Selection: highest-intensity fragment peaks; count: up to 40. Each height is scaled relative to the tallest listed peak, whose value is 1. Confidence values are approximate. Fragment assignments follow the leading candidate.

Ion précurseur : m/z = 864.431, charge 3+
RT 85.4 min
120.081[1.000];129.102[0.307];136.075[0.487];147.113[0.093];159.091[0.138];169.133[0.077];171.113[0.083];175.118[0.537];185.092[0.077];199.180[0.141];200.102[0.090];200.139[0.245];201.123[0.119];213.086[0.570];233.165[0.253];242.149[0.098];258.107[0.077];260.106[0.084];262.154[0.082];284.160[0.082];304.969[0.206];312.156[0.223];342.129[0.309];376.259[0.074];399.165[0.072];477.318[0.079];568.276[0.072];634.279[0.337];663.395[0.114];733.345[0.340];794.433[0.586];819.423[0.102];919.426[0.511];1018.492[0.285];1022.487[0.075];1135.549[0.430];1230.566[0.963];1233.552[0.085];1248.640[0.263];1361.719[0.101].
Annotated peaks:
y1 175.118
y5 634.279
y6 733.345
y7 919.426
y8 1018.492
y10 1230.566
b4 477.318
b5 663.395
b6 794.433
b9 1135.549
b9(2+) 568.276
b10 1248.640
b11 1361.719
a2 199.180
internal PD-28 185.092
internal PD 213.086
internal PDV 312.156
internal PED 342.129
imm. W 159.091
First choice: LLLHWMPEDILPDVWVNESER, secure, 99%
Modifications: none; Formula: C119H179N29O34S; Intensity explained: 62%; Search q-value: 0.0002; Protein match: Zinc finger protein AEBP2 (Aebp2, Q9Z248); Observed mass: 2590.271 Da

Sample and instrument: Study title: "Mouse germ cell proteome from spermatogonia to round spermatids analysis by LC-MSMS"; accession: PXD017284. Sample origin: Mus musculus. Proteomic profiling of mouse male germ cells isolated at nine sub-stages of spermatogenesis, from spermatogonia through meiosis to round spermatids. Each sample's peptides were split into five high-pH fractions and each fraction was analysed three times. Sample conditions: material: male germ cells; fraction: fraction 4. The protein sample was treated with trypsin for digestion. Acquired on Q Exactive HF with HCD.